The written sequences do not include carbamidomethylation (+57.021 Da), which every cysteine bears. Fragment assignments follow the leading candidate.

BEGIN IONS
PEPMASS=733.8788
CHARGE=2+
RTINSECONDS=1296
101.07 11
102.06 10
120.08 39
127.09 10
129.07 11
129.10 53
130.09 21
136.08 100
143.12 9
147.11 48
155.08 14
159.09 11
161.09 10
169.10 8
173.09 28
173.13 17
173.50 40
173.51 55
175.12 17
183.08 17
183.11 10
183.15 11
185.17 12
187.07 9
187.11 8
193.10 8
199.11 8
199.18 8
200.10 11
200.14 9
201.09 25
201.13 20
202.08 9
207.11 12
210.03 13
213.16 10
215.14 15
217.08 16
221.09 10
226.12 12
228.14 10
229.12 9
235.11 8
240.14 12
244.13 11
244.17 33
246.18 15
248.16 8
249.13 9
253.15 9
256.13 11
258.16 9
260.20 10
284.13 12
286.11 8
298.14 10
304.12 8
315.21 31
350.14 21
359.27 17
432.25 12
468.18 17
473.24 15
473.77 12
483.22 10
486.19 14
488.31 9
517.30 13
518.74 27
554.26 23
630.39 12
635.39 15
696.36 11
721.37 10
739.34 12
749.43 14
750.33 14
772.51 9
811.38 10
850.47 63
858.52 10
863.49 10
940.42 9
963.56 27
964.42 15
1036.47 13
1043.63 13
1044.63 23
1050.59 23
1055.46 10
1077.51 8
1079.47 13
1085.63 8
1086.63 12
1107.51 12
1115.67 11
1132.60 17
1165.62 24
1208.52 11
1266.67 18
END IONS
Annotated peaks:
| m/z | ion |
|---|---|
| 850.47 | y7 |
| 129.10 | y1-H2O |
| 147.11 | y1 |
| 120.08 | F immonium |
| 173.09 | a2 |
| 963.56 | y8 |
| 201.09 | b2 |
| 1165.62 | y10 |
| 1050.59 | y9 |
| 130.09 | y1-NH3 |
| 1266.67 | y11 |
| 359.27 | y3 |
| 183.08 | b2-H2O |
| 635.39 | y5 |
| 246.18 | y2 |
| 749.43 | y6 |
| 486.19 | b5-H2O |
| 473.77 | y8-NH3++ |
| 284.13 | b3-H2O |
| 102.06 | a1 |
| 488.31 | y4 |
| 304.12 | int(TDS) |
| 286.11 | int(TDS-H2O) |
Sequence: EATDSLTNFELVK, probability 99%
Modified residues: none
Molecular formula: C64H103N15O24
Calculated monoisotopic mass: 1465.7300 Da
Observed mass: 1465.743 Da
Order not shown by the fragments: E1-A2

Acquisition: Taxonomy: Saccharomyces cerevisiae. Experimental condition: method: nano C18 LC, Orbitrap Fusion DDA, label-free. Enzymatic digestion was performed using trypsin. The fragmentation method was HCD.